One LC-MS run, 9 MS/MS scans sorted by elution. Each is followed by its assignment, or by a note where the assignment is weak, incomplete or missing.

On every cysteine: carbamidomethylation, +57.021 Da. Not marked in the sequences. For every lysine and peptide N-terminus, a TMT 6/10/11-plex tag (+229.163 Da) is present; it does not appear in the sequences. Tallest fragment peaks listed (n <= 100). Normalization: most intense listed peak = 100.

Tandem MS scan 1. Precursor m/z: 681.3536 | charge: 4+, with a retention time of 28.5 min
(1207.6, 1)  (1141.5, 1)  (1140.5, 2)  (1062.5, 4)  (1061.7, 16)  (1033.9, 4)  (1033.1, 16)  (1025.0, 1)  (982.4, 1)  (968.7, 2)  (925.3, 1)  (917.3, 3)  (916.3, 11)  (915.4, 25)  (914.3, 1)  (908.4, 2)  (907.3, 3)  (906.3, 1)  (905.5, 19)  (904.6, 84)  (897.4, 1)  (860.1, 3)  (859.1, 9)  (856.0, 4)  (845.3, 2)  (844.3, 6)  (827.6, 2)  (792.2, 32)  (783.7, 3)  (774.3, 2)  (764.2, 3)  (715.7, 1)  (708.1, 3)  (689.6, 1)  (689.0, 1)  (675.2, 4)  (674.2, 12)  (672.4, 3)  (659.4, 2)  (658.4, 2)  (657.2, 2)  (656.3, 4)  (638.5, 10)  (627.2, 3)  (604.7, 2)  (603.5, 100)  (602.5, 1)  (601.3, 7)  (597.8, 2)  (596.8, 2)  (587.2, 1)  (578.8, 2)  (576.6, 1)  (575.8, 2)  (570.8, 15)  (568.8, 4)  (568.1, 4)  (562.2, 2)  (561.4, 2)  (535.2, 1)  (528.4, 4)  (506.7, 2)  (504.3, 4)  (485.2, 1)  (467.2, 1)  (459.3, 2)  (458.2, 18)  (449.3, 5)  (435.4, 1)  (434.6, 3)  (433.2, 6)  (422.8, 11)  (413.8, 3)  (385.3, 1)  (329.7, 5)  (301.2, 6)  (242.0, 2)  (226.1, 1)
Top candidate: GENGSP[+15.9949]GAPGAP[+15.9949]GHPGPP[+15.9949]GPVGPAGK
Match confidence: very weak
Other candidates: GENGSP[+15.9949]GAPGAP[+15.9949]GHP[+15.9949]GPPGPVGPAGK - very weak; GENGSP[+15.9949]GAPGAPGHP[+15.9949]GPP[+15.9949]GPVGPAGK - very weak
The site of the modification is ambiguous.
Neutral mass: 2721.385 Da
Ions assigned (top candidate): 433.2 = y2 | 504.3 = y3 | 601.3 = y4 | 301.2 = y4++ | 658.4 = y5 | 329.7 = y5++ | 561.4 = y10++ | 638.5 = y12++ | 792.2 = y15++ | 856.0 = y17++ | 904.6 = y18++ | 603.5 = y18+++ | 674.2 = b5 | 844.3 = b7 | 422.8 = b7++ | 915.4 = b8 | 458.2 = b8++ | 1033.1 = b21++ | 1061.7 = b22++ | 570.8 = b11++ or y17+++ | 602.5 = y4 isotope | 675.2 = b5 isotope | 845.3 = b7 isotope | 916.3 = b8 isotope

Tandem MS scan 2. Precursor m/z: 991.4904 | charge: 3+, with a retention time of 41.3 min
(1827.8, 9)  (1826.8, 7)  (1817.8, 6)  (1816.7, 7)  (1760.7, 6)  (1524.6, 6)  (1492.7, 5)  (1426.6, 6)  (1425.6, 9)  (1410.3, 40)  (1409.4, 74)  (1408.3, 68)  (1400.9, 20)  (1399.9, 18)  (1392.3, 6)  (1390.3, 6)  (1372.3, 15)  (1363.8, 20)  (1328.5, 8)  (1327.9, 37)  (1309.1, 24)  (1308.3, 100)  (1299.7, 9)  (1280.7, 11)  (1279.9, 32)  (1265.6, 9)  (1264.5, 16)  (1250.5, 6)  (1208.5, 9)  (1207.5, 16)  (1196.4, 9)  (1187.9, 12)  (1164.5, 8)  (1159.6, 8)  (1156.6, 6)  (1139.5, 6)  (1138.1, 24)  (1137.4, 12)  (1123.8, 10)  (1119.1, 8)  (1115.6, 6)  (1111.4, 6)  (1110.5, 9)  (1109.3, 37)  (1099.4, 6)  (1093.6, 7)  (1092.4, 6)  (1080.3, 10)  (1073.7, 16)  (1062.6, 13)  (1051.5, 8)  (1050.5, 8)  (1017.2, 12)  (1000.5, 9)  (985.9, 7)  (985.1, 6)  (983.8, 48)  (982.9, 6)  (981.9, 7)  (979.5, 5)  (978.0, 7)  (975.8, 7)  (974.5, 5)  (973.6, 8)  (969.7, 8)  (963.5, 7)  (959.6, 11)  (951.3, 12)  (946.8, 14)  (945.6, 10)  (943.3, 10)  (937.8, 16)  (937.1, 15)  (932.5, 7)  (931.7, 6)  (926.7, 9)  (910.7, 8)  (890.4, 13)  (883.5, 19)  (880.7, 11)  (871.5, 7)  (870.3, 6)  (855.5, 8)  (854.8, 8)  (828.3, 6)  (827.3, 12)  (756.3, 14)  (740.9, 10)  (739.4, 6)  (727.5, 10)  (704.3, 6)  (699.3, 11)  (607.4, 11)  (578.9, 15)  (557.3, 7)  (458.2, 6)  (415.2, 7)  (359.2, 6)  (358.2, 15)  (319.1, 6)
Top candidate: QGPSGASGERGPP[+15.9949]GPMGPP[+15.9949]GLAGPPGESGR
Match confidence: moderate
Neutral mass: 2971.449 Da
Ions assigned: 319.1 = y3 | 699.3 = y7 | 756.3 = y8 | 827.3 = y9 | 1207.5 = y13 | 1264.5 = y14 | 1492.7 = y16 | 880.7 = y19++ | 1816.7 = y20 | 1051.5 = y22++ | 1080.3 = y23++ | 1123.8 = y24++ | 1187.9 = y26++ | 1279.9 = y28++ | 1308.3 = y29++ | 358.2 = b1 | 415.2 = b2 | 727.5 = b6 | 871.5 = b8 | 1000.5 = b9 | 1156.6 = b10 | 578.9 = b10++ | 607.4 = b11++ | 740.9 = b14++ | 854.8 = b16++ | 883.5 = b17++ | 1017.2 = b20++ | 1073.7 = b21++ | 1109.3 = b22++ | 1137.4 = b23++ | 1327.9 = b27++ | 1399.9 = b29++ | 739.4 = y8-NH3 | 1092.4 = y12-H2O | 1093.6 = y12-NH3 | 978.0 = y21-H2O++ | 1139.5 = b10-NH3 | 828.3 = y9 isotope | 1208.5 = y13 isotope | 1265.6 = y14 isotope | 1817.8 = y20 isotope

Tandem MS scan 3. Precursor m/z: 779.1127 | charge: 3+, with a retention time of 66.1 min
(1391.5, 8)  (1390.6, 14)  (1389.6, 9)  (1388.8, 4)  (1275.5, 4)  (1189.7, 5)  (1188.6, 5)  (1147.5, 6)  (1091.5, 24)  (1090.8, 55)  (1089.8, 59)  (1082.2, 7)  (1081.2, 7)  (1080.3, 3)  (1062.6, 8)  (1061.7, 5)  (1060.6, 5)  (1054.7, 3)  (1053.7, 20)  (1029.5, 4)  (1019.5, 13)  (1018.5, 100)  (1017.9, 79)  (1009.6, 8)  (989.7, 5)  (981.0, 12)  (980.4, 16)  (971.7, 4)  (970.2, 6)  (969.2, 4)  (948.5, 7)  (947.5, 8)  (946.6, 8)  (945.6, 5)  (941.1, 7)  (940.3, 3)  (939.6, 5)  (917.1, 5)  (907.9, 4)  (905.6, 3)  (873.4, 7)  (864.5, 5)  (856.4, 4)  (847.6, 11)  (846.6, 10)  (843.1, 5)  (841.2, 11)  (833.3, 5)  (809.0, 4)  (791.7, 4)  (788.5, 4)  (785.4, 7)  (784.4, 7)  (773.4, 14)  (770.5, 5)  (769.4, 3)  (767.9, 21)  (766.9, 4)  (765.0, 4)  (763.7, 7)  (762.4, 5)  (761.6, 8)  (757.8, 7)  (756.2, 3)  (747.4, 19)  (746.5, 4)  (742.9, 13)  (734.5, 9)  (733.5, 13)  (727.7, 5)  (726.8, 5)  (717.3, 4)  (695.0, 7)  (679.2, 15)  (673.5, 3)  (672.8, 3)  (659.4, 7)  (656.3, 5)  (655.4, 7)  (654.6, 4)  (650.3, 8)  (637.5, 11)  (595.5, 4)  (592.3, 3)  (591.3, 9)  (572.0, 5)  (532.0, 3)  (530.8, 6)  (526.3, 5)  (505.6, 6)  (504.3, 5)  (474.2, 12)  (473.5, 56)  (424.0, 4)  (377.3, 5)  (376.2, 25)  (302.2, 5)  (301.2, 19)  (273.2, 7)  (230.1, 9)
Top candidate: APGAEEYAQQ[+0.9840]DVLKK
Match confidence: weak
Other candidates: APGAEEYAQ[+0.9840]QDVLKK - weak
The site of the modification is ambiguous.
Neutral mass: 2334.316 Da
Ions assigned (top candidate): 376.2 = y1 | 733.5 = y2 | 846.6 = y3 | 945.6 = y4 | 473.5 = y4++ | 1060.6 = y5 | 659.4 = y7++ | 1388.8 = y8 | 695.0 = y8++ | 841.2 = y10++ | 905.6 = y11++ | 941.1 = y12++ | 1017.9 = y14++ | 679.2 = y14+++ | 301.2 = b1 | 526.3 = b4 | 655.4 = b5 | 784.4 = b6 | 1275.5 = b10 | 1390.6 = b11 | 980.4 = b14++ | 273.2 = a1 | 773.4 = precursor-H2O+++ | 377.3 = y1 isotope | 1391.5 = b11 isotope

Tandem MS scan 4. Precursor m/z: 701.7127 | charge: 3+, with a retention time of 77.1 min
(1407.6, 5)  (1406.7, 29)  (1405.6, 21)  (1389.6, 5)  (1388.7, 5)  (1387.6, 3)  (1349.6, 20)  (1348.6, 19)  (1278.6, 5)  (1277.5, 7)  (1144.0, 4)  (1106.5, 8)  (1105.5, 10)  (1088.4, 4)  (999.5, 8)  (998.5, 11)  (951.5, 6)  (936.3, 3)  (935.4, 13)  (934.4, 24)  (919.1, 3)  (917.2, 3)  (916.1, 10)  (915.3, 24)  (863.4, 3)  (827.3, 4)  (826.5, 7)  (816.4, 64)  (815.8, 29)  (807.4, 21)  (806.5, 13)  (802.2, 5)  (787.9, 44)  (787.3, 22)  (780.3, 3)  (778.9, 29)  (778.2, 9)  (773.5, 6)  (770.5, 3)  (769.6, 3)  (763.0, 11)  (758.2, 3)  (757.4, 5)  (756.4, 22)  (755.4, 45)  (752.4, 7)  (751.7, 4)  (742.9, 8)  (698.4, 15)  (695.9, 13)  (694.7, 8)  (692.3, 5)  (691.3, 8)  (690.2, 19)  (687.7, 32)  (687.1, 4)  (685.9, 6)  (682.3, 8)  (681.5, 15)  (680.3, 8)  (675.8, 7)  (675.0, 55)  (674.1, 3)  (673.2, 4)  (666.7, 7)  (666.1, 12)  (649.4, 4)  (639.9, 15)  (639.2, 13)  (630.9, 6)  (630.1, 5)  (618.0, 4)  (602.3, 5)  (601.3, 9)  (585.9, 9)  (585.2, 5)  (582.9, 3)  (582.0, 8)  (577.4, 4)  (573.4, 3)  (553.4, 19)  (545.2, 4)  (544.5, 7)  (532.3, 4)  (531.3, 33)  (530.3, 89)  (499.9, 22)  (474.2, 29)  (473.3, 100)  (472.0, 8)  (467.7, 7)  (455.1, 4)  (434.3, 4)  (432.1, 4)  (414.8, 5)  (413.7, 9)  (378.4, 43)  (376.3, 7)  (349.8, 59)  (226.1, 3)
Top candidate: unknown
Neutral mass: 2102.116 Da

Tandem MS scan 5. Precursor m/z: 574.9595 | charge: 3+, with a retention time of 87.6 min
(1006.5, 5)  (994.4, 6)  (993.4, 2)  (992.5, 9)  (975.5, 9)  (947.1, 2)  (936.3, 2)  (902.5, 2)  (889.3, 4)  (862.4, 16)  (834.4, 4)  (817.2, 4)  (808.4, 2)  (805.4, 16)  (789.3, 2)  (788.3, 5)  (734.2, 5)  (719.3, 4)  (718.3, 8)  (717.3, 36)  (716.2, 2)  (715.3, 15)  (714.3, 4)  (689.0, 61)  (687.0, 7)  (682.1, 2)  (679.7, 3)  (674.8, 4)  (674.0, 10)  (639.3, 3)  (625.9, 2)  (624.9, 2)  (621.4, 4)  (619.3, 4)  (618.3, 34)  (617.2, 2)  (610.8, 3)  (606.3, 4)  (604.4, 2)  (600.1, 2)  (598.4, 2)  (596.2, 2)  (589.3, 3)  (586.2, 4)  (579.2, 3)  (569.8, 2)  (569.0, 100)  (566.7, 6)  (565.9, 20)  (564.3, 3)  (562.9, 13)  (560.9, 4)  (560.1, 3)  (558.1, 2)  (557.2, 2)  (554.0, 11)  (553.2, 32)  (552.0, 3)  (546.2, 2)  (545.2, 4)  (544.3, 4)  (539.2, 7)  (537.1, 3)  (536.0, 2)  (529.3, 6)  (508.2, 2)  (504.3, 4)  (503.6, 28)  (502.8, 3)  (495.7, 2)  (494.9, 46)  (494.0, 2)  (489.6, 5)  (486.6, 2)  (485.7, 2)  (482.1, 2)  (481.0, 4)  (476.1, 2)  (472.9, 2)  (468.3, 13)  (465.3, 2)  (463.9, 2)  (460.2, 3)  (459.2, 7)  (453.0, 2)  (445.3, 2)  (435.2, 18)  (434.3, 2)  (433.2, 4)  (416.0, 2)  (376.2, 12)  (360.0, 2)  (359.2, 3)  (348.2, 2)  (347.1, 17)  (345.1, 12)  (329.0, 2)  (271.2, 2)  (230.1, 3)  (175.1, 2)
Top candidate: TFQLDTAVDRPCA
Match confidence: very strong
Theoretical neutral mass: 1721.8610 Da; Neutral mass: 1721.857 Da
Ions assigned: 347.1 = y3 | 618.3 = y5 | 717.3 = y6 | 359.2 = y6++ | 788.3 = y7 | 889.3 = y8 | 445.3 = y8++ | 502.8 = y9++ | 606.3 = b3 | 834.4 = b5 | 468.3 = b6++ | 1006.5 = b7 | 503.6 = b7++ | 553.2 = b8++ | 689.0 = b10++ | 494.9 = b7-H2O++ | 569.0 = precursor-H2O+++ | 619.3 = y5 isotope | 718.3 = y6 isotope | 789.3 = y7 isotope

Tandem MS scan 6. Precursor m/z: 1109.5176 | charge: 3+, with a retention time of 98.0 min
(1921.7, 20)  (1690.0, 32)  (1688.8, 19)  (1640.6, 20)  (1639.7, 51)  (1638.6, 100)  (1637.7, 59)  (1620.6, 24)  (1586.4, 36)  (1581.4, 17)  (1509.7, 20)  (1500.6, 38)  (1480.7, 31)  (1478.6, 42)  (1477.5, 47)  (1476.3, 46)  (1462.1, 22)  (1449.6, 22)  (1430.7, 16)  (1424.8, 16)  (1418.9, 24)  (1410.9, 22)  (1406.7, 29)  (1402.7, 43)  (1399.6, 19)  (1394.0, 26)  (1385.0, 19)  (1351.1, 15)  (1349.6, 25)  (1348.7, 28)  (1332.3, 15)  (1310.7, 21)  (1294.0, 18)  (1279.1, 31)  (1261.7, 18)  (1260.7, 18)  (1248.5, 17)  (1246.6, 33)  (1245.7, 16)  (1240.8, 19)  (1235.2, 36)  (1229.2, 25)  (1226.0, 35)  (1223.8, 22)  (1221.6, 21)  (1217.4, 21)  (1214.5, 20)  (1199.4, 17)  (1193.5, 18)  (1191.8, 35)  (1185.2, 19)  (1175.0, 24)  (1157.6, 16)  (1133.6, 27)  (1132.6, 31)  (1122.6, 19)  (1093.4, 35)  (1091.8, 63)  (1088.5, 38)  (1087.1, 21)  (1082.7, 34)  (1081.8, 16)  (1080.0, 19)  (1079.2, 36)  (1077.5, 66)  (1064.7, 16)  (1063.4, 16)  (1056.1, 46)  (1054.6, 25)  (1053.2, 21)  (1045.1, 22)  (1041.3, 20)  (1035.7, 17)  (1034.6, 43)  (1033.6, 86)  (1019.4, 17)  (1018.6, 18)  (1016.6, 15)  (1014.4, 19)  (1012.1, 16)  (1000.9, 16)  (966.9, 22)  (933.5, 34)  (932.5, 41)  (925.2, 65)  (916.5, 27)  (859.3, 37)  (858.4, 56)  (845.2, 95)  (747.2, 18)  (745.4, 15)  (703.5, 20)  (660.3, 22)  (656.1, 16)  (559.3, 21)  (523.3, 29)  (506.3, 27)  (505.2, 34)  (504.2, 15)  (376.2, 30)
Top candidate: NSQWICSNEECPGECLVTGQ[+0.9840]SHFK
Match confidence: strong
Other candidates: NSQWICSN[+0.9840]EECPGECLVTGQSHFK - very weak
The site of the modification is ambiguous.
Theoretical neutral mass: 3325.5208 Da; Neutral mass: 3325.531 Da
Ions assigned (top candidate): 376.2 = y1 | 523.3 = y2 | 660.3 = y3 | 747.2 = y4 | 1246.6 = y9 | 1406.7 = y10 | 1690.0 = y13 | 845.2 = y13++ | 925.2 = y14++ | 1054.6 = y16++ | 703.5 = y16+++ | 1235.2 = y19++ | 1385.0 = y21++ | 559.3 = b3 | 745.4 = b4 | 858.4 = b5 | 1018.6 = b6 | 1348.7 = b9 | 1477.5 = b10 | 1637.7 = b11 | 1041.3 = b15++ | 1226.0 = b19++ | 1402.7 = b22++ | 1476.3 = b23++ | 505.2 = y2-H2O | 1016.6 = y7-H2O | 1620.6 = b11-NH3 | 1449.6 = a10 | 916.5 = y6-NH3 or y14-H2O++ | 1088.5 = b16-H2O++ or b7-NH3 | 859.3 = b5 isotope | 1349.6 = b9 isotope | 1478.6 = b10 isotope

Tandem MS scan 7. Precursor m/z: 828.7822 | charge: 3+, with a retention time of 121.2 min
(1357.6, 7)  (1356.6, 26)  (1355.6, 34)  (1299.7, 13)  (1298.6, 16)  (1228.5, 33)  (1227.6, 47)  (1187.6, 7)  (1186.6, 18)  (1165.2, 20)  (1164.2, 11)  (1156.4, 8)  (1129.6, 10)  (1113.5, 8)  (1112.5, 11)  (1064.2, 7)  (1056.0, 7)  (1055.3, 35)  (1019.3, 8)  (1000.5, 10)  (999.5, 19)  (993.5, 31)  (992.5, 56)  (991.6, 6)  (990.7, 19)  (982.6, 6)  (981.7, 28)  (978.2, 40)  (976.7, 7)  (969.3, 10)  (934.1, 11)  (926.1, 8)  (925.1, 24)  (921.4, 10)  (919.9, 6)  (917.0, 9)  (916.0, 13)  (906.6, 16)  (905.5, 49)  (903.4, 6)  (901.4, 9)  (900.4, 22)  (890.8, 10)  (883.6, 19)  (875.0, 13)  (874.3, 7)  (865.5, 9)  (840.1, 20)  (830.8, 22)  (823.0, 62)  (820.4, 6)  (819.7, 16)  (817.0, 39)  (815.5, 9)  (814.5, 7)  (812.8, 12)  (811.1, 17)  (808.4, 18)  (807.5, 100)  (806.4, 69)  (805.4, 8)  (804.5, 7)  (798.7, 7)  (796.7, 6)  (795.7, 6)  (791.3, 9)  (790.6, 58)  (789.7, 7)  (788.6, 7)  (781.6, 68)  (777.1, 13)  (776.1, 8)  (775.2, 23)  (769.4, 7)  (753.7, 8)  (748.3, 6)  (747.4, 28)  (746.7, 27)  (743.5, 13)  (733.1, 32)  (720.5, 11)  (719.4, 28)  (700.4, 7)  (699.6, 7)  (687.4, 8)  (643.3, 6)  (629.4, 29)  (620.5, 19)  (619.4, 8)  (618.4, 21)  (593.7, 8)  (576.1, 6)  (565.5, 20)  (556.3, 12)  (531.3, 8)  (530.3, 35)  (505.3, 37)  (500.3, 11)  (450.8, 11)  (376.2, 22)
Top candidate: GQDLGQ[+0.9840]AVLDAGHSVSTLEK
Match confidence: strong
Theoretical neutral mass: 2483.3273 Da; Neutral mass: 2483.325 Da
Ions assigned: 376.2 = y1 | 505.3 = y2 | 618.4 = y3 | 719.4 = y4 | 806.4 = y5 | 905.5 = y6 | 992.5 = y7 | 1129.6 = y8 | 565.5 = y8++ | 1186.6 = y9 | 629.4 = y10++ | 743.5 = y12++ | 921.4 = y16++ | 978.2 = y17++ | 530.3 = b3 | 643.3 = b4 | 700.4 = b5 | 900.4 = b7 | 999.5 = b8 | 1112.5 = b9 | 1227.6 = b10 | 1298.6 = b11 | 1355.6 = b12 | 746.7 = b13++ | 790.6 = b14++ | 840.1 = b15++ | 883.6 = b16++ | 934.1 = b17++ | 990.7 = b18++ | 1055.3 = b19++ | 781.6 = b14-H2O++ | 830.8 = b15-H2O++ | 823.0 = precursor-H2O+++ | 531.3 = b3 isotope | 619.4 = y3 isotope | 720.5 = y4 isotope | 901.4 = b7 isotope | 906.6 = y6 isotope | 993.5 = y7 isotope | 1000.5 = b8 isotope | 1113.5 = b9 isotope | 1187.6 = y9 isotope | 1228.5 = b10 isotope | 1299.7 = b11 isotope | 1356.6 = b12 isotope

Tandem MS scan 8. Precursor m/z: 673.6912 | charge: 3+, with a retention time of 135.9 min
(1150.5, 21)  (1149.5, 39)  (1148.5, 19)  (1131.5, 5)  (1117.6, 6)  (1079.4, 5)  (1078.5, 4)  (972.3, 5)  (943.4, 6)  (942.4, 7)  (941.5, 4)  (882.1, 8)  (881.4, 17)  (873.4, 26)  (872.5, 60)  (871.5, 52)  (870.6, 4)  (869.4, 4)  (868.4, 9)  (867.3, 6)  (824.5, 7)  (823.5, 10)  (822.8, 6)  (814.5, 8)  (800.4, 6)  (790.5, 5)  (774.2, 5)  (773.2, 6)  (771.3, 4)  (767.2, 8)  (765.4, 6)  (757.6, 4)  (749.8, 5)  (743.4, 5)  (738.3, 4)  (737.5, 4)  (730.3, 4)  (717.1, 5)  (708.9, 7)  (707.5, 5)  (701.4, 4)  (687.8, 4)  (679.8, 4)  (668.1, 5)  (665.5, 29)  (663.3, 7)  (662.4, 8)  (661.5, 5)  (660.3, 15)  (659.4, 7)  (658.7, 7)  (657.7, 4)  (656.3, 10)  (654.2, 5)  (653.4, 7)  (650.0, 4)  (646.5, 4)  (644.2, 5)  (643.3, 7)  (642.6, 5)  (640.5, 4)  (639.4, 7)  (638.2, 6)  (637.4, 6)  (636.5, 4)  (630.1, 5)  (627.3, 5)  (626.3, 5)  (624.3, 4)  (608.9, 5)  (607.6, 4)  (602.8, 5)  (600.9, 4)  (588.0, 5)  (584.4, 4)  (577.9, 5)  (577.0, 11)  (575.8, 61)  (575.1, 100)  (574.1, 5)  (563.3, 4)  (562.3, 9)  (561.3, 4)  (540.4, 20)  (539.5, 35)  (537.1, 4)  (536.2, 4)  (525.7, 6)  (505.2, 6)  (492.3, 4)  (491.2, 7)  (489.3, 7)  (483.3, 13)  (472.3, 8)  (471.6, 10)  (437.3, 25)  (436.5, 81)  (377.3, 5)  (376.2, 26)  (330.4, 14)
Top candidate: DGFFGNPLAPN[+0.9840]PADK
Match confidence: moderate
Other candidates: DGFFGN[+0.9840]PLAPNPADK - very weak
The site of the modification is ambiguous.
Neutral mass: 2018.052 Da
Ions assigned (top candidate): 376.2 = y1 | 491.2 = y2 | 562.3 = y3 | 659.4 = y4 | 330.4 = y4++ | 871.5 = y6 | 436.5 = y6++ | 942.4 = y7 | 471.6 = y7++ | 662.4 = y11++ | 867.3 = b6 | 539.5 = b8++ | 1148.5 = b9 | 575.1 = b9++ | 377.3 = y1 isotope | 563.3 = y3 isotope

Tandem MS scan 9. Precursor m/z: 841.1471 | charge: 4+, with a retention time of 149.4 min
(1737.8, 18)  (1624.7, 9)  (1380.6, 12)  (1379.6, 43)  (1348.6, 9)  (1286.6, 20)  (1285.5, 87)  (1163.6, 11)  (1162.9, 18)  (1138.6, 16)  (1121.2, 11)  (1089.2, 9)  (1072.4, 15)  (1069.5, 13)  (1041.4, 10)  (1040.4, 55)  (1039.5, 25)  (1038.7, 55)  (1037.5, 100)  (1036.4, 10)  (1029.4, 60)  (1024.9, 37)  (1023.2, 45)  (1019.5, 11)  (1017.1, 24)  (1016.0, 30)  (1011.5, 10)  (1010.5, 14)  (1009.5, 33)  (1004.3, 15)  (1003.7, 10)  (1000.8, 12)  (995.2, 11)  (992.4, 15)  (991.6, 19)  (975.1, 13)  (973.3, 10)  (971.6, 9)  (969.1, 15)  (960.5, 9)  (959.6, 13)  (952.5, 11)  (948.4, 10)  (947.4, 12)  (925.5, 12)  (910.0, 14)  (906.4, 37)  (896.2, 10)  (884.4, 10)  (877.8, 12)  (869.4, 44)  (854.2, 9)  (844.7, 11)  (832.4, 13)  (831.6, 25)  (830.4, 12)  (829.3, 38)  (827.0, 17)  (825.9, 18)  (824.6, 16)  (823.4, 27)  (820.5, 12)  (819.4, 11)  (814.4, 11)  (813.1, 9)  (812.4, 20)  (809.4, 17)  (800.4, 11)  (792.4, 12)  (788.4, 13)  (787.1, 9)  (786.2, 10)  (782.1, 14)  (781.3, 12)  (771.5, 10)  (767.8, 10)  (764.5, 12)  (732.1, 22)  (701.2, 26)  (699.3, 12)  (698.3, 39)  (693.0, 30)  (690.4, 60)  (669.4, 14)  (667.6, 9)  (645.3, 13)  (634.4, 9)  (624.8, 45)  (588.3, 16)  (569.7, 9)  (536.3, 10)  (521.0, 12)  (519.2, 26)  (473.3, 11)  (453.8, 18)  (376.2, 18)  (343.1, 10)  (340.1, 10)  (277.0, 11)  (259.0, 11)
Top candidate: LYQSAGGMPGGMPGGFPGGGAPPSGGASSGPTIEE
Match confidence: strong
Theoretical neutral mass: 3360.5594 Da; Neutral mass: 3360.559 Da
Ions assigned: 277.0 = y2 | 588.3 = y5 | 645.3 = y6 | 819.4 = y8 | 947.4 = y10 | 1004.3 = y11 | 1285.5 = y14 | 1624.7 = y19 | 343.1 = b1 | 634.4 = b3 | 792.4 = b5 | 906.4 = b7 | 1037.5 = b8 | 624.8 = b11++ | 1379.6 = b12 | 690.4 = b12++ | 1737.8 = b16 | 869.4 = b16++ | 975.1 = b19++ | 1003.7 = b20++ | 1038.7 = b21++ | 259.0 = y2-H2O | 1009.5 = a8 | 1286.6 = y14 isotope | 1380.6 = b12 isotope

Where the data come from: Source species: Homo sapiens. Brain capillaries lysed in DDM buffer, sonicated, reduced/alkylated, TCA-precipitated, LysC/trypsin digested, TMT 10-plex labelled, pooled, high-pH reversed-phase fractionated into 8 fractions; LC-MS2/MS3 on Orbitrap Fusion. Peptides were produced with trypsin as the protease. Fragmentation was carried out by CID, with Orbitrap Fusion as the instrument. Fragment masses are of low resolution, good to about 0.5 m/z.